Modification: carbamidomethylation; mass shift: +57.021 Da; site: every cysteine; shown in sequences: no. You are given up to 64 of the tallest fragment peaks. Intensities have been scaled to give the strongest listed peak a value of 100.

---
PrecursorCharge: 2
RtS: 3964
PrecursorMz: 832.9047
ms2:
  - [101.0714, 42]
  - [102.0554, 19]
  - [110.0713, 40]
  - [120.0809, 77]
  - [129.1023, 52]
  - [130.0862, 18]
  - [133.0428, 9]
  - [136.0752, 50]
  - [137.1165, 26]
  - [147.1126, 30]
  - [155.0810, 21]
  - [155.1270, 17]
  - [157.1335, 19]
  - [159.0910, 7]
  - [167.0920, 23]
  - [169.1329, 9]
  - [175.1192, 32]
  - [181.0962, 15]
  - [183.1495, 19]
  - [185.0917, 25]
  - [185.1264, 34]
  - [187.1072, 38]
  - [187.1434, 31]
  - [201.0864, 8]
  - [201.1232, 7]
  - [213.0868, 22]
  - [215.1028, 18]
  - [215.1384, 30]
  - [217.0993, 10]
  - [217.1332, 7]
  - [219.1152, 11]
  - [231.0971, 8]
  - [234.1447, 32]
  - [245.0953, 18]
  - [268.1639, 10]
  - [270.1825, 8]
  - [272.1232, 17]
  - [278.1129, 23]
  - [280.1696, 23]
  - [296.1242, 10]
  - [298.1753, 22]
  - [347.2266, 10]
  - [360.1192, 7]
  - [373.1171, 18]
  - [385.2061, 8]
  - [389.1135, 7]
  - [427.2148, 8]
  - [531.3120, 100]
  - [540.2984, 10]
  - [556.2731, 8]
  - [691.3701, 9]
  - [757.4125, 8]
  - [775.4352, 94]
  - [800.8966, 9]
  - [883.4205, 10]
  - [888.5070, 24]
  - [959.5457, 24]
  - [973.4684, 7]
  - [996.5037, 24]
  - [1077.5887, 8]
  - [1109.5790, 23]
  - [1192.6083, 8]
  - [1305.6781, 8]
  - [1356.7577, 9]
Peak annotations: y1 +K = 147.11; y2 +S = 234.14; y3 +I = 347.23; y5 +PS = 531.31; y7 +PF = 775.44; y8 +L = 888.51; y9 +A = 959.55; y12 +CSV = 1305.68; b2 +M(ox)P = 245.10; b3 +D = 360.12; y1-H2O = 129.10; y1-NH3 = 130.09; y7-H2O = 757.41; b2-CH4SO = 181.10; b3-CH4SO = 296.12; a2 = 217.10; prec-CH4SO^2+ = 800.90; internal PSI = 298.18; internal PDC = 373.12; internal PSIS = 385.21; imm. F = 120.08; imm. C(cam) = 133.04
Candidate peptides: {"M(ox)PDCSVALPFPSISK": 0.99}
Modifications: oxidation on M1
Chemical formula: C73H117N17O23S2
Precursor error: -0.1 ppm
Bonds covered: 9 of 14
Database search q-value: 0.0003
Protein: Mediator of DNA damage checkpoint protein 1 (MDC1, Q14676)
Protein positions: 59-73
Organism: Homo sapiens
Measured neutral mass: 1663.795 Da
Residues the ladder does not order: M1-P2, C4-V6, P9-F10, P11-S12

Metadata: This one is from Homo sapiens. Recorded for this sample: strain: HEK293T; material: nuclear extract pull-down; extract: mononucleosome pull-down, in-gel digest; bait: H2AK119ub1 mononucleosome and unmodified H2A mononucleosome mixed. Proteolysis: trypsin. Fragmentation: HCD; instrument: Q Exactive.